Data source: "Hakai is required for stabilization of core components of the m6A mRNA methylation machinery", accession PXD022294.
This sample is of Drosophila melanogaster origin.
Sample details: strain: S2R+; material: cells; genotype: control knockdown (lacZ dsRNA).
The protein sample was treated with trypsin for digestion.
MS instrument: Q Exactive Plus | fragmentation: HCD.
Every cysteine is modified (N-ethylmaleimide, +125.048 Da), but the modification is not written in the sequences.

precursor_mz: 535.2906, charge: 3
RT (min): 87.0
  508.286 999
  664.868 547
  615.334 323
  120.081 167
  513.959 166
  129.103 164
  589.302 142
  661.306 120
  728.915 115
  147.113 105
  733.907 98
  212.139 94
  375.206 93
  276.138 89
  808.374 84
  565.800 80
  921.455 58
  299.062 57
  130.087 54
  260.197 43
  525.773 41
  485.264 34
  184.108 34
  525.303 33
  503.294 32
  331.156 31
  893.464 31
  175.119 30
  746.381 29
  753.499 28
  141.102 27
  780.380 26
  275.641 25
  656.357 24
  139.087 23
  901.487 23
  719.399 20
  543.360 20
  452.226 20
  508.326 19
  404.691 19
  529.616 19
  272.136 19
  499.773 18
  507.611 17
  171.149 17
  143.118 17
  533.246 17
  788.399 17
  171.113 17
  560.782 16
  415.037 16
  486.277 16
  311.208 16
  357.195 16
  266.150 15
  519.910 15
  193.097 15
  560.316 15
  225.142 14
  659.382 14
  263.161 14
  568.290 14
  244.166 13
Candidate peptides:
- M[Oxidation]KVVDLRNELQSR, probability 99%
PTMs: oxidation on M1
Explained intensity: 64%
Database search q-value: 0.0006
Measured neutral mass: 1602.850 Da
Peaks accounted for: y1 = 175.119 | y4 = 503.294 | y6 = 746.381 | y8++ = 508.286 | y9++ = 565.800 | y10++ = 615.334 | y11++ = 664.868 | y12++ = 728.915 | y12+++ = 486.277 | b2 = 276.138 | b3 = 375.206 | b5 = 589.302 | y8-NH3++ = 499.773 | y11-NH3++ = 656.357 | b2-CH4SO = 212.139 | b3-CH4SO = 311.208 | b3-H2O = 357.195 | b5-CH4SO = 525.303 | precursor-CH4SO+++ = 513.959 | precursor-NH3+++ = 529.616